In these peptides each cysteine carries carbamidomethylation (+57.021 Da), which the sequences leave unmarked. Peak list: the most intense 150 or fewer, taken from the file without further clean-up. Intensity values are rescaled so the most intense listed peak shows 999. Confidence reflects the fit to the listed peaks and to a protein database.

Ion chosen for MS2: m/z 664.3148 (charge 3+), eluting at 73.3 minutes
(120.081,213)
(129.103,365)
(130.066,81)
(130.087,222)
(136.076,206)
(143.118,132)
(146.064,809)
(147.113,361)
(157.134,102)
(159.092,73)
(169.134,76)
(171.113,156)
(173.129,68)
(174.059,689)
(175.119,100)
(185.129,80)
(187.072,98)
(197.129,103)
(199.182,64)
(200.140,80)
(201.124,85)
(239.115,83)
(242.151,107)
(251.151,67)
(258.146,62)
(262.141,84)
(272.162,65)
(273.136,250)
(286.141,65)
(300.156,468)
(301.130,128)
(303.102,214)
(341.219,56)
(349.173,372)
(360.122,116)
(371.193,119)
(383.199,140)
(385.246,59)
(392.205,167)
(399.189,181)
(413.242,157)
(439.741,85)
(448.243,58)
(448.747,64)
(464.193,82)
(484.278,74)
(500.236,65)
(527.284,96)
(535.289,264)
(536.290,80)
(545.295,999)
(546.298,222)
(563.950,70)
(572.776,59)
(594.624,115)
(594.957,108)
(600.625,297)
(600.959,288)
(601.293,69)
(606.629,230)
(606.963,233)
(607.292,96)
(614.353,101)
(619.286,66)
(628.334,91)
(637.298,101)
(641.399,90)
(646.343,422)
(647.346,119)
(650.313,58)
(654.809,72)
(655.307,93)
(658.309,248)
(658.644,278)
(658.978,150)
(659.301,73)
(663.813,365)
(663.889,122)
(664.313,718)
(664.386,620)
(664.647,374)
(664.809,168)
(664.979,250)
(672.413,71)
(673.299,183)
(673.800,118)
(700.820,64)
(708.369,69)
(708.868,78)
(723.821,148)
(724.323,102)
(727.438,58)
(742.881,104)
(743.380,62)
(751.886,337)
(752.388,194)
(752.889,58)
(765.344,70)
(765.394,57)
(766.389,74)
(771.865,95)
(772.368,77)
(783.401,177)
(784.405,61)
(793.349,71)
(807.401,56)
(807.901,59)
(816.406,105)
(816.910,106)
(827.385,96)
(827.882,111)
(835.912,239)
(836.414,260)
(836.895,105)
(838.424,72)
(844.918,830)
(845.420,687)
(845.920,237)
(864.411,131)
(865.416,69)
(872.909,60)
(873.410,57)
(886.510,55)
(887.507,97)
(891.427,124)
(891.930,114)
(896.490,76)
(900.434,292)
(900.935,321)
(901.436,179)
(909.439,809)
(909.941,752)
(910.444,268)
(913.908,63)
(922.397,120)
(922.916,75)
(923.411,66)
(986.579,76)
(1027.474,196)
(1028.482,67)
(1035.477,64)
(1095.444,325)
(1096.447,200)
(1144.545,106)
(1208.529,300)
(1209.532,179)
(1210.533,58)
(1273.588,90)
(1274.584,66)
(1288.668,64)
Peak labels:
147.113  y1 +K
262.141  y2 +D
349.173  y3 +S
448.243  y4 +V
545.295  y5 +P
646.343  y6 +T
783.401  y7 +H
392.205  y7++
896.490  y8 +I
448.747  y8++
708.369  y12++
751.886  y13++ +S
816.406  y14++ +E
844.918  y15++ +G
909.439  y16++ +E
606.629  y16+++
174.059  b1 +(ac)-M
303.102  b2 +E
360.122  b3 +G
1095.444  b9
1208.529  b10 +I
673.299  b11++ +H
723.821  b12++ +T
922.916  b16++
129.103  y1-H2O
130.087  y1-NH3
527.284  y5-H2O
628.334  y6-H2O
765.394  y7-H2O
383.199  y7-H2O++
439.741  y8-H2O++
742.881  y13-H2O++
807.401  y14-H2O++
835.912  y15-H2O++
900.434  y16-H2O++
913.908  b16-H2O++
146.064  a1
658.309  precursor-H2O+++
664.313  precursor+++
169.134  int PV-CO
187.072  int EG
197.129  int PV
239.115  int HT
251.151  int IH
399.189  int PVSD
120.081  Imm-F
546.298  y5 M+1
606.963  y16+++ M+1
607.292  y16+++ M+2
647.346  y6 M+1
658.644  precursor-H2O+++ M+1
658.978  precursor-H2O+++ M+2
664.647  precursor+++ M+1
664.979  precursor+++ M+2
673.800  b11++ M+1
708.868  y12++ M+1
724.323  b12++ M+1
743.380  y13-H2O++ M+1
752.388  y13++ M+1
752.889  y13++ M+2
784.405  y7 M+1
807.901  y14-H2O++ M+1
816.910  y14++ M+1
836.414  y15-H2O++ M+1
845.420  y15++ M+1
845.920  y15++ M+2
900.935  y16-H2O++ M+1
901.436  y16-H2O++ M+2
909.941  y16++ M+1
910.444  y16++ M+2
923.411  b16++ M+1
1096.447  b9 M+1
1209.532  b10 M+1
1210.533  b10 M+2
Matches:
1) (ac)-MEGESSRFEIHTPVSDK - 99%
PTMs: acetylation on the N-terminus; Molecular formula: C84H131N23O31S; Explained intensity: 66%; Cleavages seen: 13 of 16; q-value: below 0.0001; Observed mass: 1989.923 Da; Stretches of unproven order: S6-E9

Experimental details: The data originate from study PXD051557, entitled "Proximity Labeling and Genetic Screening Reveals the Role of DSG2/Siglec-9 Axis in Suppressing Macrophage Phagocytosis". Sample: Homo sapiens. Sample conditions: strain: A375 melanoma cell line; material: cells; extract: streptavidin enrichment of biotinylated proteins. The proteins were cleaved with trypsin. Which instrument and fragmentation? Q Exactive and HCD.